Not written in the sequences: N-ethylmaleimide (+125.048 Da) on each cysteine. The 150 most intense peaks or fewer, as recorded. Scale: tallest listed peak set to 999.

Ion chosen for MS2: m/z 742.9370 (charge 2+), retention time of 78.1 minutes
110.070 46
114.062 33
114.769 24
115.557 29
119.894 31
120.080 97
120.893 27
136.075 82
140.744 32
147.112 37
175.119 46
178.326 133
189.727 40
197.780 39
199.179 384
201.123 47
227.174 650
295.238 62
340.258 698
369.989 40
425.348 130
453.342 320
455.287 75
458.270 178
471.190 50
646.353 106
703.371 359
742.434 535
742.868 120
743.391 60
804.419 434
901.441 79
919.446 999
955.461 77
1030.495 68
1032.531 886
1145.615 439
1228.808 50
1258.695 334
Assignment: LILLLDTGSTPSVR 0.99
Calculated monoisotopic mass: 1483.8610 Da; Mass error: -1.0 ppm; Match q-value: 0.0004; Observed mass: 1483.859 Da; Order not shown by the fragments: S9-T10, P11-V13
Fragment assignments: 175.119 [y1]; 199.179 [a2]; 227.174 [b2]; 340.258 [b3]; 425.348 [a4]; 453.342 [b4]; 455.287 [LLLD internal]; 458.270 [y4]; 646.353 [y6]; 703.371 [y7]; 804.419 [y8]; 901.441 [y9-18]; 919.446 [y9]; 1032.531 [y10]; 1145.615 [y11]; 1258.695 [y12]

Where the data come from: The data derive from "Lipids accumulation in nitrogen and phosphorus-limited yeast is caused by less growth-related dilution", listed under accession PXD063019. The study's record names Yarrowia lipolytica and Rhodotorula toruloides. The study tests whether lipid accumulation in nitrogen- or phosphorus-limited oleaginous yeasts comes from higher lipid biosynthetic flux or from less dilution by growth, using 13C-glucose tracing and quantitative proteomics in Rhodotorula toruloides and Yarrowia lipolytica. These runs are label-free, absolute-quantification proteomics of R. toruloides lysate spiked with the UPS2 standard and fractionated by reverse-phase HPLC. Experimental condition: strain: IFO0880; material: cells; method: label-free data-dependent acquisition, Orbitrap Fusion Lumos. Enzymatic digestion was performed using trypsin. Fragmented by HCD.